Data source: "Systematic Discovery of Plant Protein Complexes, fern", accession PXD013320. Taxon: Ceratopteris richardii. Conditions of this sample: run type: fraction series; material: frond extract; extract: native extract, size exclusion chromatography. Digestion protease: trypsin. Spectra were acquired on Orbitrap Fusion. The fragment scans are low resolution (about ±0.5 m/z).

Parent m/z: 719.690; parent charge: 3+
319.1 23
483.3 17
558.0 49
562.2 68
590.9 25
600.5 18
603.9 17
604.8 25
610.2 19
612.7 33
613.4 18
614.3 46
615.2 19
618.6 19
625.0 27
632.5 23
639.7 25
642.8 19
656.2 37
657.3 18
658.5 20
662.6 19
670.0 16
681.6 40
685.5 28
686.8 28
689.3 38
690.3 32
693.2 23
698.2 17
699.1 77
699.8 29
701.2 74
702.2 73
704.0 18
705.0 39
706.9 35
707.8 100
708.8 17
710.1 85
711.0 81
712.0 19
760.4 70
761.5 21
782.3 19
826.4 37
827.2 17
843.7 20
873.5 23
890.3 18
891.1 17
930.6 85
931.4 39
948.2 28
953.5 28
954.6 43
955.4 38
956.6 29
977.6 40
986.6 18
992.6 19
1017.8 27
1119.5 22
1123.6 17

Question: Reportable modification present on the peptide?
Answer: No, none.

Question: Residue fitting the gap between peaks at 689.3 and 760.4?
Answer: Measured gap 71.1 versus residue mass 71.0: a match to alanine (A).

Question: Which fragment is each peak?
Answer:
b9++: 558.0
y11++: 590.9
b10++: 614.3
y17+++: 632.5
b11++: 642.8
y18+++: 681.6
y6+: 689.3
b12++: 699.8
y7+: 760.4
y7+ isotope: 761.5
y15++: 826.4
y8+: 873.5
y9+: 930.6
y9+ isotope: 931.4
y17++: 948.2
b8+: 977.6

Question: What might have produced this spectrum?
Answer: DFDKNDLEHLGIANASLER [0.99]

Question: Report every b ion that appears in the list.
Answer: b8, b9, b10, b11 and b12.

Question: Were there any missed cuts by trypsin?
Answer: 1, on the C-terminal side of K4.

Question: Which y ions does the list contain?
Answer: y6, y7, y8, y9, y11, y15, y17 and y18.

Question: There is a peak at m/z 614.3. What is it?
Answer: m/z: 614.3 | Ion: b10++ | Description: the first 10 residues (DFDKNDLEHL), charge 2+